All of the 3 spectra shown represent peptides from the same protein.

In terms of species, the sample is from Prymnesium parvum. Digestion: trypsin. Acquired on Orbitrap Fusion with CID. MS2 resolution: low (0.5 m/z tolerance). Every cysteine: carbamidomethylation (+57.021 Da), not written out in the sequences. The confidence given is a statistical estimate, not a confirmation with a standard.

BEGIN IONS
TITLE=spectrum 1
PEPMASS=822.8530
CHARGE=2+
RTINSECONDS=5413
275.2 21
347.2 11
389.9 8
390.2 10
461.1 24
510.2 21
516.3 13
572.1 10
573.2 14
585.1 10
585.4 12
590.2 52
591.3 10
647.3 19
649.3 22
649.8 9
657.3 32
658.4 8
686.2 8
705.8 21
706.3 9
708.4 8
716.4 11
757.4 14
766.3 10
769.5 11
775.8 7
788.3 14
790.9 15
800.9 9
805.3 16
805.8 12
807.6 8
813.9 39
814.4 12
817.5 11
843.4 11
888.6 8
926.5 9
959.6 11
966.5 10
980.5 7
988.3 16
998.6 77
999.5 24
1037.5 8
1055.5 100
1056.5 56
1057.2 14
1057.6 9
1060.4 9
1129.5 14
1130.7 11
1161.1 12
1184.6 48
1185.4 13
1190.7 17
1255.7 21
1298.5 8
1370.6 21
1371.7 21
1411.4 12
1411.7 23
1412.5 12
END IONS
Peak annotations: 347.2 (y3) | 510.2 (y4) | 657.3 (y5) | 788.3 (y6) | 998.6 (y8) | 1055.5 (y9) | 1184.6 (y10) | 1255.7 (y11) | 1370.6 (y12) | 686.2 (y12 2+) | 275.2 (b2) | 390.2 (b3) | 461.1 (b4) | 590.2 (b5) | 647.3 (b6) | 988.3 (b9) | 1298.5 (b11) | 1411.7 (b12) | 980.5 (y8-H2O) | 1037.5 (y9-H2O) | 572.1 (b5-H2O) | 573.2 (b5-NH3) | 813.9 (prec-H2O 2+) | 591.3 (b5 isotope) | 658.4 (y5 isotope) | 999.5 (y8 isotope) | 1056.5 (y9 isotope) | 1185.4 (y10 isotope) | 1371.7 (y12 isotope) | 1412.5 (b12 isotope)
Likeliest peptide: NCDAEGPLMM[Oxidation]YISK (confidence 98%)

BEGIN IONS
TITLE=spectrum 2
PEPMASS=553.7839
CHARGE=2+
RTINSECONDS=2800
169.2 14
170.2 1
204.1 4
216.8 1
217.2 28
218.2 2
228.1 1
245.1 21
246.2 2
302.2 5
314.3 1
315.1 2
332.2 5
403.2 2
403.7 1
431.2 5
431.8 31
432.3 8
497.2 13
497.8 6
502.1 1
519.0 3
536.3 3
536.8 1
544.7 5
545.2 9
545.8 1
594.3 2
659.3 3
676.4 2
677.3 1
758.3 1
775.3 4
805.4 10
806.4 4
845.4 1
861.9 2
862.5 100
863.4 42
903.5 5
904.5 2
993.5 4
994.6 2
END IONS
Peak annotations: 204.1 (y2) | 332.2 (y3) | 431.2 (y4) | 805.4 (y7) | 403.2 (y7 2+) | 862.5 (y8) | 431.8 (y8 2+) | 993.5 (y9) | 497.2 (y9 2+) | 245.1 (b2) | 302.2 (b3) | 676.4 (b6) | 775.3 (b7) | 903.5 (b8) | 659.3 (b6-NH3) | 217.2 (a2) | 544.7 (prec-H2O 2+) | 677.3 (b6 isotope) | 806.4 (y7 isotope) | 863.4 (y8 isotope) | 904.5 (b8 isotope) | 994.6 (y9 isotope)
Likeliest peptide: IMGPNYVQGK (confidence 99%)

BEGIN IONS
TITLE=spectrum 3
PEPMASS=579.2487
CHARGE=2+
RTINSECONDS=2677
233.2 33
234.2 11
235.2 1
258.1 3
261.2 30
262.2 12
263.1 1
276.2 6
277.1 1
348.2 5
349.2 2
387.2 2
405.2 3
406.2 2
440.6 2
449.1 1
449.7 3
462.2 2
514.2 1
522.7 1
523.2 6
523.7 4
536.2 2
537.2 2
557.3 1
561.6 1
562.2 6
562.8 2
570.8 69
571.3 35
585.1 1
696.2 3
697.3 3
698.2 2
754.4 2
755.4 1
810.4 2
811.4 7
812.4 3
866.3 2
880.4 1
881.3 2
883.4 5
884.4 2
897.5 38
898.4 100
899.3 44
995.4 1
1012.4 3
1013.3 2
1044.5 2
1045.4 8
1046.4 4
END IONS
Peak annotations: 276.2 (y2) | 405.2 (y3) | 696.2 (y5) | 810.4 (y6) | 897.5 (y7) | 1044.5 (y8) | 261.2 (b2) | 348.2 (b3) | 462.2 (b4) | 258.1 (y2-H2O) | 387.2 (y3-H2O) | 233.2 (a2)
Likeliest peptide: IFSNCMEEK (confidence 99%)

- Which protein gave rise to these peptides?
  Tr-type G domain-containing protein (AB1Y20_000861, A0AB34K9V7).

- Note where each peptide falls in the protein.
  IFSNCMEEK (292-300), NCDAEGPLMMYISK (379-392), IMGPNYVQGK (421-430).

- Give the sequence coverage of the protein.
  Sequence coverage: 33/861 residues, 4%.